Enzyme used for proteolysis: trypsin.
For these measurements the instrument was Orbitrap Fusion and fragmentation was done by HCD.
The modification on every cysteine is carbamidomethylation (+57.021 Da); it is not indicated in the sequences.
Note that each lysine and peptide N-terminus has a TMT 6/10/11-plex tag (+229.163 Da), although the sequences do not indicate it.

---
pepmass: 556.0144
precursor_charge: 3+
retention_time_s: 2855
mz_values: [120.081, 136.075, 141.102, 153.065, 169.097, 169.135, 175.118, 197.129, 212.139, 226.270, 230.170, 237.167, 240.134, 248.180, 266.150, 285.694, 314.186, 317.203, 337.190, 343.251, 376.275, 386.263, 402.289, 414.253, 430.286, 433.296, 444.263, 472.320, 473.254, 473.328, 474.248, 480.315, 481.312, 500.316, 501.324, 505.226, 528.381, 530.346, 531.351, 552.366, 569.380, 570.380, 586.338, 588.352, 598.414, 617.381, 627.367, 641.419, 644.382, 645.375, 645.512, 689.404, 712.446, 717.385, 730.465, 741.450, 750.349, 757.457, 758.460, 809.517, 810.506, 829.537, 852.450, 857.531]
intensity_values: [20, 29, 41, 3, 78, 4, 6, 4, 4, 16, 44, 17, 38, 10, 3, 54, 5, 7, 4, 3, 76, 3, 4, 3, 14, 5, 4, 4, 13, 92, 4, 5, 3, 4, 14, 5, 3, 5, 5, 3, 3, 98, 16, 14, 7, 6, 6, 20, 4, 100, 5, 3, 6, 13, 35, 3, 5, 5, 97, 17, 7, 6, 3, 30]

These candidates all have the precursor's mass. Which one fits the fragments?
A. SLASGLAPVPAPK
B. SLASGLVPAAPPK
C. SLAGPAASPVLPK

Best fit: B
Matched b and y ions per candidate: 10 for A, 15 for B and 7 for C.

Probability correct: 99%
Fragment matches: b5 645.375 | y3 570.380 | b6 758.460 | y2 473.328 | int PA 169.097 | y1 376.275 | y3++ 285.694 | tag ion 230.170 | int PA-CO 141.102 | int PAA 240.134 | a6 730.465 | b7 857.531 | y4 641.419 | y2++ 237.167 | y6 809.517 | b4 588.352 | b3 501.324 | b2 430.286 | b1 317.203 | a7 829.537 | b5-H2O 627.367 | y5 712.446 | a5 617.381 | int PAAP 337.190 | int VP 197.129 | a2 402.289 | int VP-CO 169.135 | y3-H2O 552.366 | int APP 266.150